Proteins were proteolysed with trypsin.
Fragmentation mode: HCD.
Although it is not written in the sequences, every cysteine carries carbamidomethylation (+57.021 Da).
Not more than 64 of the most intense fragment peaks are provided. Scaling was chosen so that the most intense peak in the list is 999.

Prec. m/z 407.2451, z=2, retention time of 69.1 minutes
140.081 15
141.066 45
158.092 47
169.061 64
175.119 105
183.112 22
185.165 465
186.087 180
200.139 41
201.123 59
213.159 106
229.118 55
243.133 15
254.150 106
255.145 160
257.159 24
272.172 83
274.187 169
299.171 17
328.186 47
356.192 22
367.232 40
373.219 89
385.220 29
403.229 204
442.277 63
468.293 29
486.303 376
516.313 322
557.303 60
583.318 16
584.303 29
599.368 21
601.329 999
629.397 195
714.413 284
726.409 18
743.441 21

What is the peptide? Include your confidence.
1) VLDITPR	0.99

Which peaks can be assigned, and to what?
601.33: y5+, 185.17: a2+, 486.30: y4+, 714.41: y6+, 255.15: y2-NH3+, 213.16: b2+, 175.12: y1+, 373.22: y3+, 272.17: y2+, 201.12: LD-CO internal, 229.12: LD internal, 328.19: b3+, 158.09: y1-NH3+, 468.29: y4-H2O+, 584.30: y5-NH3+, 356.19: y3-NH3+, 583.32: y5-H2O+
Probable second peptide in the scan: ANILEVR (2+, m/z 407.74): 186.09: b2+, 274.19: y2+, 299.17: b3+, 403.23: y3+, 516.31: y4+, 629.40: y5+, 743.44: y6+